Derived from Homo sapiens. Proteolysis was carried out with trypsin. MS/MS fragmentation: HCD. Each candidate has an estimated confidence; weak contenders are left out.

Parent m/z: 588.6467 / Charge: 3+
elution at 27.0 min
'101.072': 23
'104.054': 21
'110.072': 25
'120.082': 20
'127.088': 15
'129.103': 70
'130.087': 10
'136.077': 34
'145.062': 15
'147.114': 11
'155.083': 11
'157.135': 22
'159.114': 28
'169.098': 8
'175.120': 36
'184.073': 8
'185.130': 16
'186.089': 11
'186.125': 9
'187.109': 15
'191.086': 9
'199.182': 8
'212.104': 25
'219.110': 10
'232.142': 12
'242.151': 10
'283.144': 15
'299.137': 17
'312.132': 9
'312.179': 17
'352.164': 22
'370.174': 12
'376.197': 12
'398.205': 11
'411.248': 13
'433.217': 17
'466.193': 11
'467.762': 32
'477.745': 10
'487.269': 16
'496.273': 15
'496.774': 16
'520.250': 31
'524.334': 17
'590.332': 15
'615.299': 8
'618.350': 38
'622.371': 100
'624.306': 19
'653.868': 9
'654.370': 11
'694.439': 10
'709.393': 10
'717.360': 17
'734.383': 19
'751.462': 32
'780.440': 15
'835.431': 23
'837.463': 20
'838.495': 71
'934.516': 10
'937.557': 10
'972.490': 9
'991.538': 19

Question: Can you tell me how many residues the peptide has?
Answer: The peptide has 18 residues.

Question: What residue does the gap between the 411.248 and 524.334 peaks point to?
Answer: The match is leucine or isoleucine (L/I): gap 113.086, residue mass 113.084.

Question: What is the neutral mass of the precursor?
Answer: 1762.918 Da, found by subtracting 1.00728 from the m/z and multiplying the difference by 3.

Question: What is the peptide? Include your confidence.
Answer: GSGQQAPSNVSGGLLVHR
Match confidence: 99%
Not ruled out: none found

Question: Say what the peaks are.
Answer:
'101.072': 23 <imm(Q)>
'104.054': 21 <?>
'110.072': 25 <imm(H)>
'120.082': 20 <?>
'127.088': 15 <?>
'129.103': 70 <?>
'130.087': 10 <?>
'136.077': 34 <?>
'145.062': 15 <b2>
'147.114': 11 <?>
'155.083': 11 <?>
'157.135': 22 <?>
'159.114': 28 <?>
'169.098': 8 <?>
'175.120': 36 <y1>
'184.073': 8 <b3-H2O>
'185.130': 16 <?>
'186.089': 11 <?>
'186.125': 9 <?>
'187.109': 15 <?>
'191.086': 9 <?>
'199.182': 8 <?>
'212.104': 25 <?>
'219.110': 10 <?>
'232.142': 12 <?>
'242.151': 10 <?>
'283.144': 15 <?>
'299.137': 17 <internal-PSN>
'312.132': 9 <b4-H2O>
'312.179': 17 <y2>
'352.164': 22 <?>
'370.174': 12 <internal-APSN>
'376.197': 12 <?>
'398.205': 11 <internal-PSNV>
'411.248': 13 <y3>
'433.217': 17 <?>
'466.193': 11 <?>
'467.762': 32 <?>
'477.745': 10 <?>
'487.269': 16 <?>
'496.273': 15 <?>
'496.774': 16 <?>
'520.250': 31 <?>
'524.334': 17 <y4>
'590.332': 15 <?>
'615.299': 8 <?>
'618.350': 38 <y12++>
'622.371': 100 <?>
'624.306': 19 <?>
'653.868': 9 <y13++>
'654.370': 11 <y13++ 13C>
'694.439': 10 <y6>
'709.393': 10 <?>
'717.360': 17 <?>
'734.383': 19 <?>
'751.462': 32 <y7>
'780.440': 15 <?>
'835.431': 23 <?>
'837.463': 20 <?>
'838.495': 71 <y8>
'934.516': 10 <?>
'937.557': 10 <y9>
'972.490': 9 <?>
'991.538': 19 <?>